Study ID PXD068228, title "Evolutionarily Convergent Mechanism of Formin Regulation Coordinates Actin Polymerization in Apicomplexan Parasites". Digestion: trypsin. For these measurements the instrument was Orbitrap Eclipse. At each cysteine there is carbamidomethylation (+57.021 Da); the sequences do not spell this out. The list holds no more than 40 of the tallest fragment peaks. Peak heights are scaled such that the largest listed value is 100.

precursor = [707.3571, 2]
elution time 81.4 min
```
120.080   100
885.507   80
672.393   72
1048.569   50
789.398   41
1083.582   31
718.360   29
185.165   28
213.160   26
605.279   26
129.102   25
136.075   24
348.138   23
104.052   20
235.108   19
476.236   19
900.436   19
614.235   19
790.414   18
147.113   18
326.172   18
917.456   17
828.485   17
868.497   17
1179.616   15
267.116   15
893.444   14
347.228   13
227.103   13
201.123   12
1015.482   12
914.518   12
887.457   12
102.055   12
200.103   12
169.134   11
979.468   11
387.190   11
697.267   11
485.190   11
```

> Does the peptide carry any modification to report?
Negative.

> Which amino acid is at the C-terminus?
Lysine, i.e. K.

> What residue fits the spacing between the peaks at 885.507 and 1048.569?
Measured gap 163.062 versus residue mass 163.063: a match to tyrosine (Y).

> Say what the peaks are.
104.05 is imm. M, 120.08 is imm. F, 129.10 is y1-18, 136.08 is imm. Y, 147.11 is y1, 201.12 is internal SI, 235.11 is b2, 326.17 is internal PLD, 347.23 is y3, 348.14 is b3-18, 672.39 is y6, 828.49 is y8, 885.51 is y9, 1048.57 is y10, 1179.62 is y11

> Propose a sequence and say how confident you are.
FSMYGGVPLDSIK (high, 99%)